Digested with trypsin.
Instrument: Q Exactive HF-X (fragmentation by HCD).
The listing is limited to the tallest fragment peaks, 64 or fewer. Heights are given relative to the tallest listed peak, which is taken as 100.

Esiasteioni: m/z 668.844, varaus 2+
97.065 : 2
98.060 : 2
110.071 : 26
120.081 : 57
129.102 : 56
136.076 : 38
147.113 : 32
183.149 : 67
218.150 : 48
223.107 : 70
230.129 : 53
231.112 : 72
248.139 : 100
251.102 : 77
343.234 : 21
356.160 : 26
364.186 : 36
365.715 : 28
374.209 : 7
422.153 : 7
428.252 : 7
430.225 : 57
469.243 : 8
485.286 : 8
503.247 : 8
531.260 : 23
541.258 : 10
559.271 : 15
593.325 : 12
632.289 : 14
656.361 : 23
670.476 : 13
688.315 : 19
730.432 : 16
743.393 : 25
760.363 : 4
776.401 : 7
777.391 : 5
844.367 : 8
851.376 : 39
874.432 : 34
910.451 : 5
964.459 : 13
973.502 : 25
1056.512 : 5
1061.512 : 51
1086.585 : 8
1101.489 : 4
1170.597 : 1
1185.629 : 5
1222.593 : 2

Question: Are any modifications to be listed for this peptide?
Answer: The answer is no.

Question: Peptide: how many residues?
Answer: It contains 12 residues.

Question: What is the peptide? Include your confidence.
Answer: SYIVMSPESPVK (0.99)

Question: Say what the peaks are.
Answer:
y(1)	147.113
y(3)	343.234
y(6)	656.361
y(7)	743.393
y(8)	874.432
y(9)	973.502
y(10)	1086.585
b(2)	251.102
b(3)	364.186
y(1)-H2O	129.102
b(7)-H2O	760.363
a(2)	223.107
imm Y	136.076
Another precursor seems to contribute: QFPLYEEPDAK, charge 2, m/z 668.83; its peaks: y(2) 218.150, y(5) 559.271, y(6) 688.315, y(7) 851.376, y(8) 964.459, y(9) 1061.512